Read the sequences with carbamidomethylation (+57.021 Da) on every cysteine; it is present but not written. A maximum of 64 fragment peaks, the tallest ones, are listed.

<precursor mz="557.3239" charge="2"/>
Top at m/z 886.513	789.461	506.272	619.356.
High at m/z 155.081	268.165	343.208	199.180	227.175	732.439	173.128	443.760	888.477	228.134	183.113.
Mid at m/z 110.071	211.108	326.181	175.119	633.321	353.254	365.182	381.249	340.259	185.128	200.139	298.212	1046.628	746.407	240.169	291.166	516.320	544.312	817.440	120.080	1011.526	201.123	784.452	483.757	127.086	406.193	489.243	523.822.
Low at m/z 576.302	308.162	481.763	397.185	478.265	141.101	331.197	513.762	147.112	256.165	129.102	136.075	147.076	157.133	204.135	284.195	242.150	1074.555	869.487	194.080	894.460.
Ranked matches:
1. LNPGLLYPAR, 99%
Molecular formula: C52H84N14O13
Theoretical neutral mass: 1112.6342 Da
Precursor error: -0.9 ppm
Bond coverage: 7 of 9
Observed mass: 1112.633 Da
Interpreted peaks: internal PG-CO (127.086), immonium Y (136.075), internal PG (155.081), y1 (175.119), internal LL-CO (199.180), a2 (200.139), b2-NH3 (211.108), internal LL (227.175), b2 (228.134), internal PGL (268.165), internal GLL (284.195), b3-NH3 (308.162), y3-NH3 (326.181), y3 (343.208), b4-NH3 (365.182), internal PGLL (381.249), y8++ (443.760), b5-NH3 (478.265), y4-NH3 (489.243), y4 (506.272), internal PGLLY (544.312), y5 (619.356), y6 (732.439), y7 (789.461), y8-NH3 (869.487), y8 (886.513)

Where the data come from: MS2 fragmentation method: HCD. Material: synthetic peptides.